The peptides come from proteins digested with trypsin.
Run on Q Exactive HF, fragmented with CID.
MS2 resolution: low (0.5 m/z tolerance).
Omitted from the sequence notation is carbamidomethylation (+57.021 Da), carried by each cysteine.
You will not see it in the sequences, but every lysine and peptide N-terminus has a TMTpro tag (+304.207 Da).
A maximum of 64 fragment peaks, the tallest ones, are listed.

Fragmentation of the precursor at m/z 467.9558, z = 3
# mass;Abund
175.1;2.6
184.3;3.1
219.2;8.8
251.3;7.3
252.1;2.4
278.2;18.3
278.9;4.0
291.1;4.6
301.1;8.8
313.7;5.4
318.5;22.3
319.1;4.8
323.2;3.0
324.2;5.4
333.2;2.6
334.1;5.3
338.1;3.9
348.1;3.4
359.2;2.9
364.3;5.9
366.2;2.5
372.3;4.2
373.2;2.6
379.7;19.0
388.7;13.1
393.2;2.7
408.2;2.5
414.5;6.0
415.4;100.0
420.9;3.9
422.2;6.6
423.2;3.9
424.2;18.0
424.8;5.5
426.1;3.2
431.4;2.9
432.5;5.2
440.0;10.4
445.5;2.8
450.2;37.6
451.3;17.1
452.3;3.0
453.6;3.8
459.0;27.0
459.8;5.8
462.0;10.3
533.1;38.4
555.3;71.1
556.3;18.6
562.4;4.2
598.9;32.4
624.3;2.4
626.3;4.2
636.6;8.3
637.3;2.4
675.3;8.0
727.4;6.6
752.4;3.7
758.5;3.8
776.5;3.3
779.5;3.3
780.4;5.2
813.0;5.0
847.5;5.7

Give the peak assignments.
175.1 = y1, 359.2 = y3, 555.3 = y5, 278.2 = y5²⁺, 626.3 = y6, 313.7 = y6²⁺, 727.4 = y7, 364.3 = y7²⁺, 420.9 = y8²⁺, 562.4 = b2, 675.3 = b3, 776.5 = b4, 388.7 = b4²⁺, 847.5 = b5, 424.2 = b5²⁺, 415.4 = b5-H2O²⁺, 462.0 = p-H2O³⁺, 556.3 = y5 iso1

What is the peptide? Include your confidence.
{"AWITAPVALR": "99%"}

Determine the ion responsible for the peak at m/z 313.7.
The ion at m/z 313.7 is y6²⁺, corresponding to the last 6 residues (APVALR), charge 2+.